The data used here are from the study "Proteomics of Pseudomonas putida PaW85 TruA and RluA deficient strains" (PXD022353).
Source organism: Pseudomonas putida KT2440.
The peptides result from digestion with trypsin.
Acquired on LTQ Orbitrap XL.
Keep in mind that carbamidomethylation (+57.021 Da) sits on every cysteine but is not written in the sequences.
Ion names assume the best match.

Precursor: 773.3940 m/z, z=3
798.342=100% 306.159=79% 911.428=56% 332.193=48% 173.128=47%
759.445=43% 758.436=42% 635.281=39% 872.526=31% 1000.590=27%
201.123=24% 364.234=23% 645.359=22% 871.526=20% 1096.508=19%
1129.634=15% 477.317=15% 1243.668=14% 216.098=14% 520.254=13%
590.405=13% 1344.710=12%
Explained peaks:
| m/z | ion |
|---|---|
| 306.16 | y2 |
| 520.25 | y4 |
| 635.28 | y5 |
| 798.34 | y6 |
| 911.43 | y7 |
| 1096.51 | y9 |
| 364.23 | b3 |
| 477.32 | b4 |
| 590.41 | b5 |
| 216.10 | int TN |
Best hit: IIHLLTTQTNSGQLYDVDMR
Confidence in the match: 90%
Elemental formula: C100H164N28O33S
Monoisotopic mass: 2317.1736 Da
Share of listed intensity explained: 52%
Bond coverage: 9 of 19
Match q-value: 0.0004
From protein: Bifunctional glutamine synthetase adenylyltransferase/adenylyl-removing enzyme (glnE, Q88QZ4)
Protein positions: 755-774
Measured neutral mass: 2317.160 Da